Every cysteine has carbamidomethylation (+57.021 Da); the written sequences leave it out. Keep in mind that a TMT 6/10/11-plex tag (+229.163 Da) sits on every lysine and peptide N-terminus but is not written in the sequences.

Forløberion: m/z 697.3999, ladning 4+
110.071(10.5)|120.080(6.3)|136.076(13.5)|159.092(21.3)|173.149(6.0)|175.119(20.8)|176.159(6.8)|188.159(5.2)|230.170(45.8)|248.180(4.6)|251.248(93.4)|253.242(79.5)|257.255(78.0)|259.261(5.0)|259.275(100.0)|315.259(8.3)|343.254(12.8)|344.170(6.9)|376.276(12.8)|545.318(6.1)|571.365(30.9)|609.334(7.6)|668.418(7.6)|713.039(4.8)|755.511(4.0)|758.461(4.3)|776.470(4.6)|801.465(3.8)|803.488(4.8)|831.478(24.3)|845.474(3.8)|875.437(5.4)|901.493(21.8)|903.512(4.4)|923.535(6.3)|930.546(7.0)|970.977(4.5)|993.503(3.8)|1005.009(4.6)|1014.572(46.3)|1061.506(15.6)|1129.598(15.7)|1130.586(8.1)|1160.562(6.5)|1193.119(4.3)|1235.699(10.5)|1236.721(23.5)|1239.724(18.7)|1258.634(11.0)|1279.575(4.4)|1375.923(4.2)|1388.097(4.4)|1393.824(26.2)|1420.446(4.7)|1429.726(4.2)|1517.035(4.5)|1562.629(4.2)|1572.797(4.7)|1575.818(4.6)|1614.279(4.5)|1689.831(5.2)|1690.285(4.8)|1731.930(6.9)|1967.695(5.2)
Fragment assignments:
- y1 +R, 175.119
- y4 +IAW, 545.318
- y8, 901.493
- y9 +L, 1014.572
- y10 +D, 1129.598
- y11 +E, 1258.634
- b1 +L, 343.254
- y2-NH3, 344.170
- a1, 315.259
- immonium W, 159.092
- tag ion, 230.170
Call: LNKQDNKEDLGGLEIAWR (90%)
PTMs: only the fixed ones; Chemical formula: C115[13C]12H207N30[15N]3O36; Bonds covered: 7 of 17; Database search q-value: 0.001; Protein match: Proline-serine-threonine phosphatase interacting protein 2 (MGAL_10B020780, A0A8B6CUU3); Location: 61-78; Organism: Mytilus galloprovincialis; Precursor neutral mass: 2785.570 Da

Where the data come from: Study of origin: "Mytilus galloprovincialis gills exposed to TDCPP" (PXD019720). The sample under study is from Mytilus galloprovincialis. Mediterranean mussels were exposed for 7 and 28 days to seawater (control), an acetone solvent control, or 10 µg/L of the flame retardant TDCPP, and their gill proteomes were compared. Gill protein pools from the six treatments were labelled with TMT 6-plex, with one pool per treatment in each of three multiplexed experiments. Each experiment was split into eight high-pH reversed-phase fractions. Recorded for this sample: run type: fraction series; material: gills; mixed conditions: control, solvent control (acetone) and TDCPP 10 µg/L at 7 and 28 days; extract: high pH reversed-phase peptide fraction; fraction: fraction 6. Digestion was done with trypsin. Data were collected on LTQ Orbitrap Elite.